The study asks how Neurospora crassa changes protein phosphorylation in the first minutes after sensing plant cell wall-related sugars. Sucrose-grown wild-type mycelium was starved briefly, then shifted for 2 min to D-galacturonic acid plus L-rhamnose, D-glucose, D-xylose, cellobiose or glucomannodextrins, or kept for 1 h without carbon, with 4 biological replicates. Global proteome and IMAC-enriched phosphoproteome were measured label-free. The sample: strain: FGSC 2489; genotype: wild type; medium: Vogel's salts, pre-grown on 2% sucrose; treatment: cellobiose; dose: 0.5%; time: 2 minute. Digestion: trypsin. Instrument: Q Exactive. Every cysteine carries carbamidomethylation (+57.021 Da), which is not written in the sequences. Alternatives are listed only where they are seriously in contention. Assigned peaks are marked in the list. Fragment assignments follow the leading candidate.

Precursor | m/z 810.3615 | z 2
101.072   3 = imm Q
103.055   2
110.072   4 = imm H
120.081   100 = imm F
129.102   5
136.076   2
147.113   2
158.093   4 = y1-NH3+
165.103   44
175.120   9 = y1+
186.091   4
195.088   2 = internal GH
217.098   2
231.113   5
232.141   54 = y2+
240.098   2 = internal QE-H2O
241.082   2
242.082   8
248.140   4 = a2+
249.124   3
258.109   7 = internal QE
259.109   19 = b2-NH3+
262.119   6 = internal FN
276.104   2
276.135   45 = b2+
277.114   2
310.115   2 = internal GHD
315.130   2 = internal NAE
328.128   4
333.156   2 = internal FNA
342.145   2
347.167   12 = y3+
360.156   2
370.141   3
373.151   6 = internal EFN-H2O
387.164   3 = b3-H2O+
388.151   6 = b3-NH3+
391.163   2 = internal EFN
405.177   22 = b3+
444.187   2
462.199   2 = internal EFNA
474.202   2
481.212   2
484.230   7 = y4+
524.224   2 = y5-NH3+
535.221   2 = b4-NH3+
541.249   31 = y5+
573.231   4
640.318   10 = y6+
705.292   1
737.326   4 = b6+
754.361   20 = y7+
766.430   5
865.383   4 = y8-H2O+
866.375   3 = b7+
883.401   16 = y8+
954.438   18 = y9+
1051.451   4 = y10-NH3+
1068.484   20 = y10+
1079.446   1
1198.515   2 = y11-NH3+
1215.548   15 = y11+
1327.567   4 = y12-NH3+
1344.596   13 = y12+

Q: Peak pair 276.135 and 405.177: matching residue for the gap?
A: A residue mass of 129.043, that of glutamate (E), matches the observed gap of 129.042.

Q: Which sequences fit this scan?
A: {"FQEFNAENVGHDGR": 0.99}

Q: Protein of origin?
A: Small ribosomal subunit protein mS45 (mrps35, Q7SHB2), residues 307 to 320.

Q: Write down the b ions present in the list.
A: b2, b3, b6 and b7.